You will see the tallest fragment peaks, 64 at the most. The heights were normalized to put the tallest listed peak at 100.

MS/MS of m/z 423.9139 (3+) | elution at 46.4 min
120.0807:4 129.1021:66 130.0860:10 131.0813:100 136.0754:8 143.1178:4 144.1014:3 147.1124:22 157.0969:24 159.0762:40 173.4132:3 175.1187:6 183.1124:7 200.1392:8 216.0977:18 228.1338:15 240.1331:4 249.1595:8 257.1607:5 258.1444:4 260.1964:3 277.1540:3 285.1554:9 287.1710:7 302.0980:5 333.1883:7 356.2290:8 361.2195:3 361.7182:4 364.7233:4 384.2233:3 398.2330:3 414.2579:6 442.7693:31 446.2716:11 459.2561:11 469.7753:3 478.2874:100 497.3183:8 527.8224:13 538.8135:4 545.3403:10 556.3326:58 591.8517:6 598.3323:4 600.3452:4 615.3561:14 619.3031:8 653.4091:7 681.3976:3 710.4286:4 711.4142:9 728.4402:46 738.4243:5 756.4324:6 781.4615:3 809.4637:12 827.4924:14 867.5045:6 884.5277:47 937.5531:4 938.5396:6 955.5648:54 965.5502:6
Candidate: SAGVAGVIRPSQK
P(correct): 0.99
Next best: none
Elemental formula: C54H96N18O17 | Theoretical neutral mass: 1268.7201 Da | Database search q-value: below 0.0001 | Taxon: [Clostridium] asparagiforme | Order taken from the database: P10-Q12
Peak annotations:
120.0807 4 ?
129.1021 66 y1-H2O
130.0860 10 y1-NH3
131.0813 100 a2
136.0754 8 ?
143.1178 4 ?
144.1014 3 ?
147.1124 22 y1
157.0969 24 GV internal
159.0762 40 b2
173.4132 3 ?
175.1187 6 ?
183.1124 7 ?
200.1392 8 ?
216.0977 18 b3
228.1338 15 AGV internal
240.1331 4 ?
249.1595 8 ?
257.1607 5 y2-H2O
258.1444 4 y2-NH3
260.1964 3 ?
277.1540 3 ?
285.1554 9 GVAG internal
287.1710 7 ?
302.0980 5 ?
333.1883 7 ?
356.2290 8 ?
361.2195 3 ?
361.7182 4 ?
364.7233 4 y6++
384.2233 3 ?
398.2330 3 ?
414.2579 6 y7++
442.7693 31 y8++
446.2716 11 ?
459.2561 11 y4
469.7753 3 y9-NH3++
478.2874 100 y9++
497.3183 8 ?
527.8224 13 y10++
538.8135 4 ?
545.3403 10 ?
556.3326 58 y11++
591.8517 6 y12++
598.3323 4 y5-NH3
600.3452 4 ?
615.3561 14 y5
619.3031 8 ?
653.4091 7 ?
681.3976 3 ?
710.4286 4 y6-H2O
711.4142 9 y6-NH3
728.4402 46 y6
738.4243 5 ?
756.4324 6 ?
781.4615 3 ?
809.4637 12 ?
827.4924 14 ?
867.5045 6 y8-NH3
884.5277 47 y8
937.5531 4 y9-H2O
938.5396 6 y9-NH3
955.5648 54 y9
965.5502 6 ?
Probably co-isolated: DGEVLGTR/2 at m/z 423.72, with 175.1187 [y1] | 302.0980 [b3] | 333.1883 [y3] | 446.2716 [y4] | 545.3403 [y5]

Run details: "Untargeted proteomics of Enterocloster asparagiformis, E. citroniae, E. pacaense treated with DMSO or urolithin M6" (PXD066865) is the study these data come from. Recorded for this sample: material: cell lysate; treatment: vehicle (DMSO); time: 4 h. The proteins were cleaved with trypsin. The instrument was Orbitrap Fusion.